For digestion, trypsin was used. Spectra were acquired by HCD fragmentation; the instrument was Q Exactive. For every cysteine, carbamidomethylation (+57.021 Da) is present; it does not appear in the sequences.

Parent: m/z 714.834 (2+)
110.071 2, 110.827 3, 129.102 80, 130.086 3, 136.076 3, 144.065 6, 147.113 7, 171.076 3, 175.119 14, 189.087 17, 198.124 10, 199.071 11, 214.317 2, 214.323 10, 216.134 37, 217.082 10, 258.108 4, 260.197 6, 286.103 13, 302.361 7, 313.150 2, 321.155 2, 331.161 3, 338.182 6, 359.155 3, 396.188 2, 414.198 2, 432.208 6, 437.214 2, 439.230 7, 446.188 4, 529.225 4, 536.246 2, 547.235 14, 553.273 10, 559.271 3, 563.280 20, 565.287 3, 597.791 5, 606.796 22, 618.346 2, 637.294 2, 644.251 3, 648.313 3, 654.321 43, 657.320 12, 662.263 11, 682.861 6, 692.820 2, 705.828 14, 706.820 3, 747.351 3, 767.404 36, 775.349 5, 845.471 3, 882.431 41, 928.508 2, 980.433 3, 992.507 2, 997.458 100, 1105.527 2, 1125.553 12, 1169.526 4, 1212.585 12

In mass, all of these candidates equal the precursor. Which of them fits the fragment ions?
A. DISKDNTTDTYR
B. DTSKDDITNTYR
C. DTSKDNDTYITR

Choice B (DTSKDDITNTYR). How many b and y ions does each candidate match? 5 for A, 18 for B and 11 for C.

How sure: 0.99
Peak annotations: 175.119 (y1); 338.182 (y2); 439.230 (y3); 553.273 (y4); 654.321 (y5); 767.404 (y6); 882.431 (y7); 997.458 (y8); 1125.553 (y9); 563.280 (y9++); 1212.585 (y10); 606.796 (y10++); 657.320 (y11++); 217.082 (b2); 432.208 (b4); 547.235 (b5); 662.263 (b6); 775.349 (b7); 321.155 (y2-NH3); 536.246 (y4-NH3); 637.294 (y5-NH3); 980.433 (y8-NH3); 597.791 (y10-H2O++); 648.313 (y11-H2O++); 199.071 (b2-H2O); 286.103 (b3-H2O); 414.198 (b4-H2O); 529.225 (b5-H2O); 644.251 (b6-H2O); 189.087 (a2); 747.351 (a7); 705.828 (parent-H2O++); 198.124 (int(SK-H2O)); 216.134 (int(SK)); 313.150 (int(SKD-H2O)); 331.161 (int(SKD)); 359.155 (int(KDD)); 446.188 (int(SKDD)); 136.076 (Imm-Y)